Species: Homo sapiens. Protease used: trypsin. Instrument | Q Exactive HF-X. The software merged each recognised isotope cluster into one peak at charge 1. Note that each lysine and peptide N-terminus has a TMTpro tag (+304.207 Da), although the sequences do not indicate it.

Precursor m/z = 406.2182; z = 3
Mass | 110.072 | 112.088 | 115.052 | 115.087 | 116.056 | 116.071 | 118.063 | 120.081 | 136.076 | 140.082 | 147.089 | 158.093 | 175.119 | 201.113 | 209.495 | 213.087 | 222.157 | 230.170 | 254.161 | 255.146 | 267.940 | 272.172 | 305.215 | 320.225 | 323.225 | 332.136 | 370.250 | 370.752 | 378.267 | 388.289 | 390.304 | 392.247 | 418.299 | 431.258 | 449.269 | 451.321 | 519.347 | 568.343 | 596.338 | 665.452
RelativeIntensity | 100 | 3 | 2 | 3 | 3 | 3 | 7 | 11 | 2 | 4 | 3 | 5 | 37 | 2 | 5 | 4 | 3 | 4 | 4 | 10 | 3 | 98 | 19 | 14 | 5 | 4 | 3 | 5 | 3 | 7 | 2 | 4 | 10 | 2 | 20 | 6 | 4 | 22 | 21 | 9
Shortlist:
#1 SGFHPDPR, highly likely, 95%
Modifications: only the fixed ones | Formula: C48[13C]7H82N14[15N]2O15 | Precursor error: +0.5 ppm | Share of listed intensity explained: 76% | Backbone bonds with an ion: 5 of 7 | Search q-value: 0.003 | Protein match: Putative lipid scramblase CLPTM1 (CLPTM1, O96005) | Location: 173-180 | Order taken from the database: H4-D6
Assignments: [(110.072, "imm H"), (112.088, "imm R-NH3"), (120.081, "imm F"), (158.093, "y1-NH3"), (175.119, "y1"), (213.087, "int. PD"), (254.161, "y2-H2O"), (255.146, "y2-NH3"), (272.172, "y2"), (305.215, "whole tag"), (392.247, "b1"), (431.258, "b2-H2O"), (449.269, "b2"), (568.343, "a3"), (596.338, "b3")]